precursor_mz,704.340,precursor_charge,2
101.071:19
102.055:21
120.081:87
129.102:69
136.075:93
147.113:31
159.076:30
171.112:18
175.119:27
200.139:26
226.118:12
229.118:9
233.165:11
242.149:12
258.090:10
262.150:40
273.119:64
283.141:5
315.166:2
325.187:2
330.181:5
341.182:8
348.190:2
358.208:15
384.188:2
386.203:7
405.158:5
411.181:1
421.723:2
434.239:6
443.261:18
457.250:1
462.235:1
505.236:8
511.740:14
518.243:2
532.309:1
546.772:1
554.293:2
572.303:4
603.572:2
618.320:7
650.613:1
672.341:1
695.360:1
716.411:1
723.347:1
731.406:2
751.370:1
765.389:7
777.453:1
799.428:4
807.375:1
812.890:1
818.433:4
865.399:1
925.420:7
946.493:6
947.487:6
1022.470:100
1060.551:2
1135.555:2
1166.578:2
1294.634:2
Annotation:
m/z 175.12: y1 +R
m/z 262.15: y2 +S
m/z 505.24: y5 +AGD
m/z 618.32: y6 +L
m/z 765.39: y7 +F
m/z 925.42: y8 +C[+57.0215]
m/z 1022.47: y9 +P
m/z 511.74: y9++
m/z 1135.56: y10 +I
m/z 159.08: b2 +SA
m/z 273.12: b3 +N
m/z 386.20: b4 +I
m/z 358.21: a4
m/z 242.15: int LAG
m/z 258.09: int PC[+57.0215]
m/z 325.19: int NIP
m/z 405.16: int PC[+57.0215]F
m/z 518.24: int IPC[+57.0215]F
m/z 120.08: F immonium
Suggested sequence: SANIPC[+57.0215]FLAGDSR
Probability: 99%
Other contenders: none close
Mods: carbamidomethylation on C6
Calculated mass: 1406.6612 Da
Explained intensity: 52%
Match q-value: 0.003
Protein: Myeloperoxidase (MPO, A6QPT4)
Taxon: Bos taurus
Measured neutral mass: 1406.665 Da

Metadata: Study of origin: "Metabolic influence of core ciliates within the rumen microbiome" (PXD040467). Species sampled: Bos taurus. Sample details: material: rumen fluid; extract: SDS lysate, in-gel tryptic digest. Digestion of the proteins employed trypsin. Acquisition instrument: Q Exactive HF.